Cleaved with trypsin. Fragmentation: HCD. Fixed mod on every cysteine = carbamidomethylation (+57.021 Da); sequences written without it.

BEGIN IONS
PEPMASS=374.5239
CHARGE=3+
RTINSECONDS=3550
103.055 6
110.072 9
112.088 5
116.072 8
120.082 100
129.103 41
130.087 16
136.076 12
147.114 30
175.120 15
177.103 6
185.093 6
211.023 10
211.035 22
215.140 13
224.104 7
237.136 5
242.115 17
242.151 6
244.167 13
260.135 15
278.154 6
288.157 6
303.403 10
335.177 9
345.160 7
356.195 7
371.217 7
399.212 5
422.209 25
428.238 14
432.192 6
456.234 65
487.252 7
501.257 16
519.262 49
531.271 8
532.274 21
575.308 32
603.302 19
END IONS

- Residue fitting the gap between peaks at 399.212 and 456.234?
  The residue matching the gap of 57.022 is glycine (G), residue mass 57.021.

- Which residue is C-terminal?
  K, that is, lysine.

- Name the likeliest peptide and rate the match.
  GRGGAGFPSGMK
Conf.: 99%
Also possible: none in contention

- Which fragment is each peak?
  112.088 R-NH3 immonium
120.082 F immonium
129.103 y1-H2O
130.087 y1-NH3
147.114 y1
185.093 internal-PS
224.104 internal-PSG-H2O
242.115 internal-PSG
260.135 y5++
278.154 y2
335.177 y3
371.217 a5
399.212 b5
422.209 y4
428.238 a6
456.234 b6
519.262 y5
575.308 a7
603.302 b7